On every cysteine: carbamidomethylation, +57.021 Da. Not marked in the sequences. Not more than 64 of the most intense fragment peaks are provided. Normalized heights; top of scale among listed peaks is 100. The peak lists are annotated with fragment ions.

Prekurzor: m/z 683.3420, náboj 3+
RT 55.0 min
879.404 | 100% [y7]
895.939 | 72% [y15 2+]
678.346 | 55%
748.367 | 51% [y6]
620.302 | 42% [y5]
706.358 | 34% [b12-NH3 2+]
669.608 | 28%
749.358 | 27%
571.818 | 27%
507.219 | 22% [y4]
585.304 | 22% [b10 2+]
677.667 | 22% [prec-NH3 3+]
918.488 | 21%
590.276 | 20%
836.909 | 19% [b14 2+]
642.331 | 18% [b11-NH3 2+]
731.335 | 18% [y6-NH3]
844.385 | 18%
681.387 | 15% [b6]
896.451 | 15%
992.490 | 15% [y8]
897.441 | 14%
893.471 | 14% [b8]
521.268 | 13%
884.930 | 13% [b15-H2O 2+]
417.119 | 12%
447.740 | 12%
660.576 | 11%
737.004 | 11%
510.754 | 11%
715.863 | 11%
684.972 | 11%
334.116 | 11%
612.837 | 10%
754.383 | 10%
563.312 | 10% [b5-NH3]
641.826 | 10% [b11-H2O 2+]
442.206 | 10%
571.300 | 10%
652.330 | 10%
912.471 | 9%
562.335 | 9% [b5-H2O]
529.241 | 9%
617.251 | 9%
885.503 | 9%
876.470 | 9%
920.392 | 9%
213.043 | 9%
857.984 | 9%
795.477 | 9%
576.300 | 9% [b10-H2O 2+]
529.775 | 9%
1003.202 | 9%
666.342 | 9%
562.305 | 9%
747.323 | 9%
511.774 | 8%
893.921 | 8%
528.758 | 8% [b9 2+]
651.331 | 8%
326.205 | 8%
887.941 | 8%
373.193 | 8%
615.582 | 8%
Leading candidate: EKPKPTPDYLMQLMNDK (99%)
Monoisotopic mass: 2047.0118 Da
Error: -3.7 ppm
Protein: KH domain-containing RNA-binding protein QKI (QKI, Q96PU8)
Neutral mass: 2047.004 Da

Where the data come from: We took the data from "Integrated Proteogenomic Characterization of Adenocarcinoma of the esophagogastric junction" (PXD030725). The sample is from Homo sapiens. Recorded for this sample: material: esophagogastric junction tissue. For digestion, trypsin was used. Measurements were performed with autoflex as the instrument.